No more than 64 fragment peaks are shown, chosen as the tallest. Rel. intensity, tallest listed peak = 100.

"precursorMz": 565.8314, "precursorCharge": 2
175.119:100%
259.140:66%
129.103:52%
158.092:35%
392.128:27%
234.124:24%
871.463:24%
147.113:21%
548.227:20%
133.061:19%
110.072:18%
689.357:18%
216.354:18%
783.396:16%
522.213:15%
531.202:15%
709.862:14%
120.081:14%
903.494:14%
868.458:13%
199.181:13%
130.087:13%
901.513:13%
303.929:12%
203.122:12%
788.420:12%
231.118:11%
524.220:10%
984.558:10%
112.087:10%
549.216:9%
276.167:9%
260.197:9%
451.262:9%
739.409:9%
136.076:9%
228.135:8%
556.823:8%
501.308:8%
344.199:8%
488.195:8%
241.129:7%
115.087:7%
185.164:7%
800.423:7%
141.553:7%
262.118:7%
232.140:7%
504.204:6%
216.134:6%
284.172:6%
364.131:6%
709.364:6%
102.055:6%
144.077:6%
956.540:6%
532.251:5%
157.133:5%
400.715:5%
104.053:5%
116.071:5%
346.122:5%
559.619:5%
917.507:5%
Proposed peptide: ISRQSIDALK (confidence 90%)
Mods: none
Elemental formula: C48H87N15O16
Intensity explained: 20%
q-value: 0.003
Protein match: Eukaryotic translation initiation factor 5B (Eif5b, Q05D44)
Protein positions: 1182-1191
Residues the ladder does not order: I1-D7
What each peak is:
175.119:100% [unassigned]
259.140:66% [unassigned]
129.103:52% [y1-H2O]
158.092:35% [unassigned]
392.128:27% [unassigned]
234.124:24% [unassigned]
871.463:24% [b8]
147.113:21% [y1]
548.227:20% [unassigned]
133.061:19% [unassigned]
110.072:18% [unassigned]
689.357:18% [unassigned]
216.354:18% [unassigned]
783.396:16% [b7-NH3]
522.213:15% [unassigned]
531.202:15% [unassigned]
709.862:14% [unassigned]
120.081:14% [unassigned]
903.494:14% [unassigned]
868.458:13% [unassigned]
199.181:13% [unassigned]
130.087:13% [y1-NH3]
901.513:13% [unassigned]
303.929:12% [unassigned]
203.122:12% [unassigned]
788.420:12% [unassigned]
231.118:11% [unassigned]
524.220:10% [unassigned]
984.558:10% [b9]
112.087:10% [imm(R-NH3)]
549.216:9% [unassigned]
276.167:9% [unassigned]
260.197:9% [y2]
451.262:9% [unassigned]
739.409:9% [unassigned]
136.076:9% [unassigned]
228.135:8% [unassigned]
556.823:8% [p-H2O(2+)]
501.308:8% [unassigned]
344.199:8% [unassigned]
488.195:8% [unassigned]
241.129:7% [unassigned]
115.087:7% [unassigned]
185.164:7% [unassigned]
800.423:7% [b7]
141.553:7% [unassigned]
262.118:7% [unassigned]
232.140:7% [unassigned]
504.204:6% [unassigned]
216.134:6% [unassigned]
284.172:6% [unassigned]
364.131:6% [unassigned]
709.364:6% [unassigned]
102.055:6% [unassigned]
144.077:6% [unassigned]
956.540:6% [unassigned]
532.251:5% [unassigned]
157.133:5% [unassigned]
400.715:5% [b7(2+)]
104.053:5% [unassigned]
116.071:5% [unassigned]
346.122:5% [unassigned]
559.619:5% [unassigned]
917.507:5% [unassigned]

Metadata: The biological source of the sample is Mus musculus. Conditions of this sample: genotype: wild type; health: healthy. Protease for the digest: trypsin. The fragmentation method was HCD, and the measurements were made on Q Exactive HF-X.